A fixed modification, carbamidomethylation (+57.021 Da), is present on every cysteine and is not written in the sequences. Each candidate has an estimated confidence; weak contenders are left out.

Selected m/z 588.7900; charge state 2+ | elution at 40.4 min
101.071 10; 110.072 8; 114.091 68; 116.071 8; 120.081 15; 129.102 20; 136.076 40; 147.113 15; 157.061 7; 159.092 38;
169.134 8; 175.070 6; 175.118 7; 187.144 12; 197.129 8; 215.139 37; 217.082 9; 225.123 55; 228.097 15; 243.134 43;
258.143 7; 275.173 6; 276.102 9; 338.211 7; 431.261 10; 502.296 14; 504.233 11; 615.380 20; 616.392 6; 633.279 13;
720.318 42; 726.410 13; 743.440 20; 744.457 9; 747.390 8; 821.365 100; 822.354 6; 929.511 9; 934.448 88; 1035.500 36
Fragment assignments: y1 +R at 175.118, y4 +EEA at 504.233, y5 +E at 633.279, y6 +S at 720.318, y7 +T at 821.365, y8 +L at 934.448, y9 +T at 1035.500, b2 +(+42.01)-VT at 243.134, b2-H2O at 225.123, b3-H2O at 338.211, a1 at 114.091, a2 at 215.139, int SE at 217.082
Shortlist:
- (+42.01)-VTLTSEEEAR, probability 99%
Monoisotopic mass: 1175.5670 Da | Precursor error: -1.3 ppm | Matched intensity: 60% | Bond coverage: 7 of 9 | Source protein: L-lactate dehydrogenase A chain (LDHA, P00338) | Species: Homo sapiens | Measured neutral mass: 1175.565 Da | Order taken from the database: E7-A9

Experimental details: Taxonomy: Homo sapiens. Peptides were generated by digestion with trypsin. Fragment ions were generated by HCD.